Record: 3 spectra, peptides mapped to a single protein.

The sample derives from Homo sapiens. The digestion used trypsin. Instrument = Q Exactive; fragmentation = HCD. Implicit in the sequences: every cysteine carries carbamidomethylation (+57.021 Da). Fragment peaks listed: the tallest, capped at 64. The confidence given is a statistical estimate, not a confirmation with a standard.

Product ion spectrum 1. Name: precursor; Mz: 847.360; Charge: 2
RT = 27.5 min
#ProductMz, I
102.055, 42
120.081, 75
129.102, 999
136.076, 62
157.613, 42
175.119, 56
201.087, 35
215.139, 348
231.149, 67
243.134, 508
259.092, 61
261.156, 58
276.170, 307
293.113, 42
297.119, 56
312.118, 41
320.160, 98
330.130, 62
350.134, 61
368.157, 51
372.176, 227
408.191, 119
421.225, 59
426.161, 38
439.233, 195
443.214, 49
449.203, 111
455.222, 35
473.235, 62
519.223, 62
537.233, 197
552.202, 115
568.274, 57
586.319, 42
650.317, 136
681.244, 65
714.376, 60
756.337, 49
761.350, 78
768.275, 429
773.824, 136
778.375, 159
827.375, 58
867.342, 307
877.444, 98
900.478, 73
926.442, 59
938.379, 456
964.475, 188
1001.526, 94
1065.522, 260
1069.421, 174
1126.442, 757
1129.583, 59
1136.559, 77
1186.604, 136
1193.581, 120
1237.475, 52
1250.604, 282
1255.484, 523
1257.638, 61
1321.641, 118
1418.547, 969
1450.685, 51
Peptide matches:
  FKYEGMAVSECGCR [99%]
What each peak is:
102.055: imm(E)
120.081: imm(F)
136.076: imm(Y)
175.119: y1
276.170: b2
293.113: internal YE
350.134: internal YEG
421.225: b3-H2O
439.233: b3
552.202: y4
568.274: b4
681.244: y5
756.337: b6
768.275: y6
773.824: y13^2+
827.375: b7
867.342: y7
926.442: b8
938.379: y8
1069.421: y9
1126.442: y10
1237.475: y11-H2O
1255.484: y11
1418.547: y12
Further peaks fit a co-eluting peptide: LEEAGGATSVQIEM[Oxidation]NK (2+), giving b2 243.134, y2 261.156, b3 372.176, y3 408.191, b4 443.214, y4 537.233, y5 650.317, y6 778.375, y7 877.444, y8 964.475, y9 1065.522, y10 1136.559, y11 1193.581, y12 1250.604, y13 1321.641, y14 1450.685

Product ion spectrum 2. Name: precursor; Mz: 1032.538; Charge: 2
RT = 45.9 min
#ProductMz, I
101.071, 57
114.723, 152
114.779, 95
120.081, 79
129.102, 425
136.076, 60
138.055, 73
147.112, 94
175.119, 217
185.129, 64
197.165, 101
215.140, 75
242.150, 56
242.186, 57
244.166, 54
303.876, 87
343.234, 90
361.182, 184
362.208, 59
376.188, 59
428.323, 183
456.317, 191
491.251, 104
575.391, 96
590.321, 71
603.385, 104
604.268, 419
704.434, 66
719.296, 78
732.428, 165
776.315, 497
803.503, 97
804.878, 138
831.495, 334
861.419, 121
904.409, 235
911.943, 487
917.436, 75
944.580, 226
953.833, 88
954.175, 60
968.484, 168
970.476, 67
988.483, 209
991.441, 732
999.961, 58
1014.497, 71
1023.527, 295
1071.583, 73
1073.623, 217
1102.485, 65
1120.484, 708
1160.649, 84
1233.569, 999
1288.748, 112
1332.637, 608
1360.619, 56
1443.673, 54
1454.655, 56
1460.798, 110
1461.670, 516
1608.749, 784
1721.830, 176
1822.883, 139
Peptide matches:
  KITIFEVLESKGDNEGER [99%]
What each peak is:
120.081: imm(F)
175.119: y1
215.140: internal IT
242.186: b2
343.234: b3
361.182: y3
362.208: internal TIF
376.188: internal FEV
428.323: a4
456.317: b4
491.251: internal TIFE
575.391: a5
603.385: b5
604.268: y5
704.434: a6
719.296: y6
732.428: b6
776.315: y7
803.503: a7
804.878: y14^2+
831.495: b7
861.419: y15^2+
904.409: y8
911.943: y16^2+
944.580: b8
968.484: y17^2+
991.441: y9
1023.527: precursor-H2O^2+
1073.623: b9
1120.484: y10
1160.649: b10
1233.569: y11
1288.748: b11
1332.637: y12
1443.673: y13-H2O
1460.798: b13
1461.670: y13
1608.749: y14
1721.830: y15
1822.883: y16

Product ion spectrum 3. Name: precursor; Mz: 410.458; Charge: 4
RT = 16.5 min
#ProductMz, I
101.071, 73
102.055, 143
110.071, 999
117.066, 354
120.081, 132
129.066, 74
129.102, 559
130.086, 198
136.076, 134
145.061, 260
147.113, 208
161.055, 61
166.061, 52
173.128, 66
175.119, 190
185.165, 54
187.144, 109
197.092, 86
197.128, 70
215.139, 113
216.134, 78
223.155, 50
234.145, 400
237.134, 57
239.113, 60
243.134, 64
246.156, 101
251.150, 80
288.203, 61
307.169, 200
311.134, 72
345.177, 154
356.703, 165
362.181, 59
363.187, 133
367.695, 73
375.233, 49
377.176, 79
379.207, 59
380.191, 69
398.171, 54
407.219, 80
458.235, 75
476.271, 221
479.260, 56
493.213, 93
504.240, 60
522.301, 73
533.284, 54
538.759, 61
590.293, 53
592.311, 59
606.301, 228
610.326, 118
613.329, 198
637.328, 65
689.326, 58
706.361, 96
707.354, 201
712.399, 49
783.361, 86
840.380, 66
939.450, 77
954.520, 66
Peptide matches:
  SGSSTHQLEVHIESK [99%]
What each peak is:
101.071: imm(Q)
102.055: imm(E)
110.071: imm(H)
117.066: a2
129.102: y1-H2O
130.086: y1-NH3
145.061: b2
147.113: y1
215.139: internal LE-CO
216.134: y2-H2O
223.155: internal HI-CO
234.145: y2
237.134: internal VH
239.113: internal TH
243.134: internal LE
251.150: internal HI
307.169: y5^2+
345.177: y3-H2O
356.703: y6^2+
362.181: internal HIE-H2O
363.187: y3
379.207: internal HQL
380.191: internal HIE
407.219: y10^3+
476.271: y4
479.260: internal LEVH
533.284: y9-NH3^2+
610.326: y10^2+
613.329: y5
712.399: y6
954.520: y8

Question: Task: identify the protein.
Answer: Bone morphogenetic protein 10 (BMP10, O95393).

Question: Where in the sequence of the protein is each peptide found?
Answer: KITIFEVLESKGDNEGER (164-181), SGSSTHQLEVHIESK (213-227), FKYEGMAVSECGCR (411-424).

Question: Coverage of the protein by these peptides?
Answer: 47/424 residues (11%).